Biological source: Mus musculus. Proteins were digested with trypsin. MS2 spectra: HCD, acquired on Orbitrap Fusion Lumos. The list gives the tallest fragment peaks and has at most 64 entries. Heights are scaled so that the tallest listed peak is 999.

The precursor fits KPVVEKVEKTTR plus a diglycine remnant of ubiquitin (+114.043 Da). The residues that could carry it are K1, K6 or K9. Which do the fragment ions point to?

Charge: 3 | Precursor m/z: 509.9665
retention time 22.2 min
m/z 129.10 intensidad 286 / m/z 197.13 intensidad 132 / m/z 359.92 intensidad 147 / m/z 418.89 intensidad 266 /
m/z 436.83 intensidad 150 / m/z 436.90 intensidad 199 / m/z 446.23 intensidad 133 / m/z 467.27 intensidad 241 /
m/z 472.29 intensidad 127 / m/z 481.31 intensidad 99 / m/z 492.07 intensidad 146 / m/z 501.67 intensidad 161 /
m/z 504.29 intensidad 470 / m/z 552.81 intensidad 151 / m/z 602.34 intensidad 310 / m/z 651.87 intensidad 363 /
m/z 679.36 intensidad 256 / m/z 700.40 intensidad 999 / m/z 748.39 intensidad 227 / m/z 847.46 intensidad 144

The answer is K9, corresponding to KPVVEKVEK[GG]TTR. Placement on K9 fits y5+ at 748.39 and y6+ at 847.46; placement on K6 does not. When tested against y9++ at 602.34, y10++ at 651.87 and y11++ at 700.40, the placement at K9 holds and the placement at K1 does not.

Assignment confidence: 0.99
Annotated peaks:
| m/z | ion |
|---|---|
| 700.40 | y11++ |
| 504.29 | parent-NH3+++ |
| 651.87 | y10++ |
| 602.34 | y9++ |
| 467.27 | y11+++ |
| 748.39 | y5+ |
| 552.81 | y8++ |
| 847.46 | y6+ |
| 197.13 | internal-PV |